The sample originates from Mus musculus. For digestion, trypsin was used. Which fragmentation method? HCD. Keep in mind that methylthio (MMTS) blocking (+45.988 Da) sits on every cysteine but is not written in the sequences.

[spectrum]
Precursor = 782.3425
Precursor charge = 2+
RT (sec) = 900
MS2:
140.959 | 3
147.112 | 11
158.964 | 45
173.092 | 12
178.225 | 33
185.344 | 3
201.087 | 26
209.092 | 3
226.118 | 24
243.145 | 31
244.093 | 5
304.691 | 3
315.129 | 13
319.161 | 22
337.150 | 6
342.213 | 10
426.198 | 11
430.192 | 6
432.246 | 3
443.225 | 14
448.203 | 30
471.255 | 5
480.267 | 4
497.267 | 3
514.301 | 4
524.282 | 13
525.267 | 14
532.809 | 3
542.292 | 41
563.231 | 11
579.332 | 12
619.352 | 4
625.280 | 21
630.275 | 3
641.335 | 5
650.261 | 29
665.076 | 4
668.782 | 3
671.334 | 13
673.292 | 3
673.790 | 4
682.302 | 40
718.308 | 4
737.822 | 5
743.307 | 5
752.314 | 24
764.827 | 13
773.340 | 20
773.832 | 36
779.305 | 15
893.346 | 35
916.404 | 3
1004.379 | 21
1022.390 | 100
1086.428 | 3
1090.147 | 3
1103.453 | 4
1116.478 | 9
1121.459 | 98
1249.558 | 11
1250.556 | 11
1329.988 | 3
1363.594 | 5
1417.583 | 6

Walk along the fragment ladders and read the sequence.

In neutral form, the 2+ precursor at m/z 782.3425 has a mass of 1562.670 Da.

From a start of water plus a proton (19.018), the y ions read from the C-terminal end:
y1 147.112: +128.094 = K
y3 319.161: +172.049 = a gap that fits D + G (order open)
y4 448.203: +129.042 = E
y5 563.231: +115.028 = D
y6 650.261: +87.030 = S
y7 779.305: +129.044 = E
y8 893.346: +114.041 = N
y9 1022.390: +129.044 = E
y10 1121.459: +99.069 = V
y11 1249.558: +128.099 = K
y12 1363.594: +114.036 = N
The gap from the last y ion to the whole peptide (MH+) is 200.08, which corresponds to a gap that fits A + E (order open)

b series, read from the N-terminus, starting from a proton (1.007):
b2 201.087: +200.080 = a gap that fits A + E (order open)
b3 315.129: +114.042 = N
b4 443.225: +128.096 = K
b5 542.292: +99.067 = V
b6 671.334: +129.042 = E
b 1116.478: +445.144 = an unread stretch

Result: {200.080}NKVENESDE{172.049}K, incomplete where a mass is shown.

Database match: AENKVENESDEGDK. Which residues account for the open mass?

AE accounts for the 200.080 gap (calc. 200.080).
GD accounts for the 172.049 gap (calc. 172.048).
Whole peptide: calculated 1562.670 Da, measured 1562.670.

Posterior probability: 0.99
Assigned peaks: {"y1": 147.112, "a2": 173.092, "b2": 201.087, "int(NK)": 243.145, "int(EN)": 244.093, "b3": 315.129, "y3": 319.161, "int(NKV)": 342.213, "b4-NH3": 426.198, "y4-H2O": 430.192, "b4": 443.225, "y4": 448.203, "int(ENKV)": 471.255, "a5": 514.301, "b5-H2O": 524.282, "b5-NH3": 525.267, "b5": 542.292, "y5": 563.231, "y11(2+)": 625.280, "y6": 650.261, "b6": 671.334, "y12-H2O(2+)": 673.292, "y12-NH3(2+)": 673.790, "y12(2+)": 682.302, "y13-H2O(2+)": 737.822, "p-H2O(2+)": 773.340, "p-NH3(2+)": 773.832, "y7": 779.305, "y8": 893.346, "y9-H2O": 1004.379, "y9": 1022.390, "y10-H2O": 1103.453, "b10": 1116.478, "y10": 1121.459, "y11": 1249.558, "y11 isotope": 1250.556, "y12": 1363.594}